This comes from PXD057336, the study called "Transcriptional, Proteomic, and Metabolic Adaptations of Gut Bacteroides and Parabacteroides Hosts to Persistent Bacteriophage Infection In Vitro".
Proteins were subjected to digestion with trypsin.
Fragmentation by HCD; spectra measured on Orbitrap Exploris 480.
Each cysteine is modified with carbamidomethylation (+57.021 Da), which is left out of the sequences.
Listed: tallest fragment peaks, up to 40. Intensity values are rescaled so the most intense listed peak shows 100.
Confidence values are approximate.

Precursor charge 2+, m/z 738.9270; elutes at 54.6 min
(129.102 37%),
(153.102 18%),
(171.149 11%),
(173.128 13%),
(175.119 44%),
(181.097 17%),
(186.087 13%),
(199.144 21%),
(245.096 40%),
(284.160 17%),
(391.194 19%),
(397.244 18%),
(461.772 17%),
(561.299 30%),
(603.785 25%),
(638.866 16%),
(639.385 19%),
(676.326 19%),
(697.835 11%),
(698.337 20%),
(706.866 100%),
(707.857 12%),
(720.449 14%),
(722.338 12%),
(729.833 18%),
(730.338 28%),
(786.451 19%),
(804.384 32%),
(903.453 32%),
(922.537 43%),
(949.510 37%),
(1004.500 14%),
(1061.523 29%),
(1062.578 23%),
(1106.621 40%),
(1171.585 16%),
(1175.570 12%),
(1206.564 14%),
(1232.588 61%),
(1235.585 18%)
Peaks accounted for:
173.13	a2
175.12	y1
284.16	b3-H2O
397.24	b4-H2O
638.87	y11(2+)
786.45	y7
949.51	y8
1062.58	y9
1106.62	b10
Proposed peptide: TVTLLYASKEPVR
Match confidence: 0.99
Also possible: none found
Calculated monoisotopic mass: 1475.8348 Da; Error: +3.2 ppm; Explained intensity: 23%; Measured neutral mass: 1475.839 Da; Stretches of unproven order: T1-V2, T3-L4, A7-E10, P11-V12